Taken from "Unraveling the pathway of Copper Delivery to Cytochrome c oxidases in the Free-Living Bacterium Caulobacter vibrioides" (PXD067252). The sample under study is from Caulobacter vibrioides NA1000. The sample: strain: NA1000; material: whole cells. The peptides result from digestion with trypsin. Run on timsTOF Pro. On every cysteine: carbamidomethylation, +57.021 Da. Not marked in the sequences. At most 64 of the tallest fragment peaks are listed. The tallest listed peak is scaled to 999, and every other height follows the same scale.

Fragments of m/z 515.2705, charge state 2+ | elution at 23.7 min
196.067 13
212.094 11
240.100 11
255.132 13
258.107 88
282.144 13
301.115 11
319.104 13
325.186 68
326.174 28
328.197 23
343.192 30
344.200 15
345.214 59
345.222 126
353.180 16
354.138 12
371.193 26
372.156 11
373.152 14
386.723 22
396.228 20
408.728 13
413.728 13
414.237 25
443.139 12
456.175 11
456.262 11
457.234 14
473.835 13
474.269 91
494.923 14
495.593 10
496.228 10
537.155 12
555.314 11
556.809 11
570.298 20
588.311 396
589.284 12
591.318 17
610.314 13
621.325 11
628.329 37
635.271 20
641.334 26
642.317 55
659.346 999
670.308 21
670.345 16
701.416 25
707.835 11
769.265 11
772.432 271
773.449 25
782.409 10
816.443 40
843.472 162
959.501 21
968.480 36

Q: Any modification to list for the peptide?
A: No modifications to list.

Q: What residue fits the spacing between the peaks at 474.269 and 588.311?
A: The gap equals 114.042 and corresponds to asparagine (N), which has a residue mass of 114.043.

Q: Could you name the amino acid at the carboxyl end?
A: R, arginine.

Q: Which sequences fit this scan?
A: ADALANEGLR
Probability correct: 99%

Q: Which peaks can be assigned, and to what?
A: 240.100 = b3-H2O | 258.107 = b3 | 301.115 = internal-NEG | 328.197 = y3-NH3 | 345.222 = y3 | 353.180 = b4-H2O | 371.193 = b4 | 386.723 = y7++ | 413.728 = y8-NH3++ | 456.262 = y4-H2O | 457.234 = y4-NH3 | 474.269 = y4 | 570.298 = y5-H2O | 588.311 = y5 | 641.334 = y6-H2O | 642.317 = y6-NH3 | 659.346 = y6 | 772.432 = y7 | 843.472 = y8

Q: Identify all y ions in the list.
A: y3, y4, y5, y6, y7 and y8.

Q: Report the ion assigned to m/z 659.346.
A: Ion y6 is the peak at m/z 659.346: the last 6 residues (ANEGLR), charge 1+.

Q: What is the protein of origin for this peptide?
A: Ribonuclease H (rnhA, B8H4W7), residues 133 to 142.

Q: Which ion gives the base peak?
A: It is y6 at m/z 659.346: the last 6 residues (ANEGLR), charge 1+.